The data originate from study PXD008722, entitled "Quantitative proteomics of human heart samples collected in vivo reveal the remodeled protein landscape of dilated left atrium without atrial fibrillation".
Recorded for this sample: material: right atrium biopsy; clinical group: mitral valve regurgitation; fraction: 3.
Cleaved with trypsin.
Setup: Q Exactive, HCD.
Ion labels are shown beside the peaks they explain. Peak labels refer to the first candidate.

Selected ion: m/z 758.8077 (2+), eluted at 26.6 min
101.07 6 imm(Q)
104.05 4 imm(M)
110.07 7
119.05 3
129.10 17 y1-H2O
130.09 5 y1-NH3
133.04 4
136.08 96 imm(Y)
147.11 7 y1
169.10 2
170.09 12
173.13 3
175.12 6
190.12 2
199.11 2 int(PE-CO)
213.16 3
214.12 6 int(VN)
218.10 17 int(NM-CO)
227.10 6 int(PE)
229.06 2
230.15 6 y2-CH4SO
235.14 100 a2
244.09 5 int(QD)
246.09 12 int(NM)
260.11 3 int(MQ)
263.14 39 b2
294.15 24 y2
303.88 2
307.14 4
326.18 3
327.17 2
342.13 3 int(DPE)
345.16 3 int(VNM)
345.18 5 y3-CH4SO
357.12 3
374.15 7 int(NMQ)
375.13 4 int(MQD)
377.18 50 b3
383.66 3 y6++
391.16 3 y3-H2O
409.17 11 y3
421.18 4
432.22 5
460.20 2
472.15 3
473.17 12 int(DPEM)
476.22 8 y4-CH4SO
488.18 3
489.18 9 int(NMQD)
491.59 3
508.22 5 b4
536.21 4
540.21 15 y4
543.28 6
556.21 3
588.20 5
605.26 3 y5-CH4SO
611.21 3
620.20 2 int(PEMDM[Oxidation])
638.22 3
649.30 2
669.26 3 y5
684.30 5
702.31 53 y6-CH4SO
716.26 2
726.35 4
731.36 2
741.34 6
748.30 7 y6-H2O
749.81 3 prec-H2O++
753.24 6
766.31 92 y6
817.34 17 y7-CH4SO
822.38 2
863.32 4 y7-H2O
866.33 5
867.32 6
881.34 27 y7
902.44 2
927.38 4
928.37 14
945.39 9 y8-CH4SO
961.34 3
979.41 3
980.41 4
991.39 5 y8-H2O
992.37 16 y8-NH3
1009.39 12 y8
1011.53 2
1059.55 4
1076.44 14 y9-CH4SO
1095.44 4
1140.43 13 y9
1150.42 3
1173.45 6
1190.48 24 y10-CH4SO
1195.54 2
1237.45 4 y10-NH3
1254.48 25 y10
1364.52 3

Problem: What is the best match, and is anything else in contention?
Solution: YVNMQDPEMDM[Oxidation]K, 99%